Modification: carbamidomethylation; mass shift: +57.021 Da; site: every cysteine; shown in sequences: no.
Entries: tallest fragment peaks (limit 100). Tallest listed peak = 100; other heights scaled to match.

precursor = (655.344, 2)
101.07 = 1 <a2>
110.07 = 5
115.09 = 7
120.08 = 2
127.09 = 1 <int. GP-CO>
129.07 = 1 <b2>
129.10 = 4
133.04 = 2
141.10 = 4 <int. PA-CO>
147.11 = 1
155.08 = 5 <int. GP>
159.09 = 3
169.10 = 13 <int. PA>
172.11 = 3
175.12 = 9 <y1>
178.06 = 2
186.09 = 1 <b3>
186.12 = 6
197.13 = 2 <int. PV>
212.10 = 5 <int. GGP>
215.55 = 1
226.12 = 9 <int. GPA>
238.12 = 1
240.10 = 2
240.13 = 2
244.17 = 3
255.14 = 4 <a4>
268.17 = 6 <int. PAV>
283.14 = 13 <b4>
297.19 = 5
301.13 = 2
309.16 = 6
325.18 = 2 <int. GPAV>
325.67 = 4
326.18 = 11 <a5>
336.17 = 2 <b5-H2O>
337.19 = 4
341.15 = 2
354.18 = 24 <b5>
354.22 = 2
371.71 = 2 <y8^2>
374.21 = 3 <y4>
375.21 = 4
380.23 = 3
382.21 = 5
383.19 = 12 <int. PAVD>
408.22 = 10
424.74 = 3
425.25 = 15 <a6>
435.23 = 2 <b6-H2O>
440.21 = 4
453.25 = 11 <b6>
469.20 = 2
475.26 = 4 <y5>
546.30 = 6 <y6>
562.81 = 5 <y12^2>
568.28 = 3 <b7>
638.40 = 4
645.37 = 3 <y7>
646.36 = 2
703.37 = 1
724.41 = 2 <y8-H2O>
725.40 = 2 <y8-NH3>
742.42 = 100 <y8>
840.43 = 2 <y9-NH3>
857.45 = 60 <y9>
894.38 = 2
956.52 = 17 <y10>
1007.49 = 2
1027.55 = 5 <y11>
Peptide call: AGGPAVDPVATGAAR
ID confidence: almost certain
Modified residues: none; Chemical formula: C55H92N18O19; Explained intensity: 77%; Bonds covered: 11 of 14; Neutral mass: 1308.673 Da; Termini: one end was not made by the enzyme

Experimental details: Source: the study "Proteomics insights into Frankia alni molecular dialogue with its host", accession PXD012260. Organism(s): Frankia alni ACN14a. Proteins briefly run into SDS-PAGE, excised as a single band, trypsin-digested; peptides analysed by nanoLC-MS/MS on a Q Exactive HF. Sample conditions: strain: ACN14a. Proteolysis: trypsin.